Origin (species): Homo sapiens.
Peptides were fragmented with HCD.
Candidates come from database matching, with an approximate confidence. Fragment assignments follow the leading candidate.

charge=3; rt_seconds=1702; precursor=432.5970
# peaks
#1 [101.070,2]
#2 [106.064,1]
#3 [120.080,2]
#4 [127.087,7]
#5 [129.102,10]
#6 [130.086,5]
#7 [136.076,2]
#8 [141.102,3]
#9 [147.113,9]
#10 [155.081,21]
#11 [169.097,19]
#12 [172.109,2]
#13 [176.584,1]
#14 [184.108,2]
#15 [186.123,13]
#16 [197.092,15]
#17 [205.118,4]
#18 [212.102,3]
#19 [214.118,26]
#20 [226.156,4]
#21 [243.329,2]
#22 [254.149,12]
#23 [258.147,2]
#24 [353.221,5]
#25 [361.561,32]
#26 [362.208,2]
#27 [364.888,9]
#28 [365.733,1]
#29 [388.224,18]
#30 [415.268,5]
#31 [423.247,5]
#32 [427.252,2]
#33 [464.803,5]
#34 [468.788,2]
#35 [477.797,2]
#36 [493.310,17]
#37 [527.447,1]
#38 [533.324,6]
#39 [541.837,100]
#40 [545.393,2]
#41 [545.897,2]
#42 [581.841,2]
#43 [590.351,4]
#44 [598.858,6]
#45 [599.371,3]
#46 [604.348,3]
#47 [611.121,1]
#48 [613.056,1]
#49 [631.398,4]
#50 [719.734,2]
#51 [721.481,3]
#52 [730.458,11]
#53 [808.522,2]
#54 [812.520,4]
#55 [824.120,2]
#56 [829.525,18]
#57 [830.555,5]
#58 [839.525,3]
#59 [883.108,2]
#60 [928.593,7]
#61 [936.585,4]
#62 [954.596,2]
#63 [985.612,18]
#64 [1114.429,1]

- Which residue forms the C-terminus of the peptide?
  That is lysine (K).

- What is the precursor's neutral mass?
  The expression (m/z − 1.00728) × 3 evaluates to 1294.769 Da.

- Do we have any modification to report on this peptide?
  No modifications to list.

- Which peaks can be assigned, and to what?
  y1 (147.11); y3 (362.21); y5 (631.40); y6 (730.46); y6++ (365.73); y7 (829.53); y7++ (415.27); y8 (928.59); y8++ (464.80); y9 (985.61); y9++ (493.31); y10++ (541.84); y10+++ (361.56); y11++ (598.86); b2 (214.12); y1-H2O (129.10); y1-NH3 (130.09); y2-NH3 (258.15); y10-NH3++ (533.32); y11-NH3++ (590.35); b2-NH3 (197.09); a2 (186.12); internal PG-CO (127.09); internal PG (155.08); internal NP-CO (184.11); internal NP (212.10); internal PGV (254.15); internal PGVV (353.22); Imm-Q (101.07)

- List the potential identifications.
  1. VNPGVVVRISQK (0.99)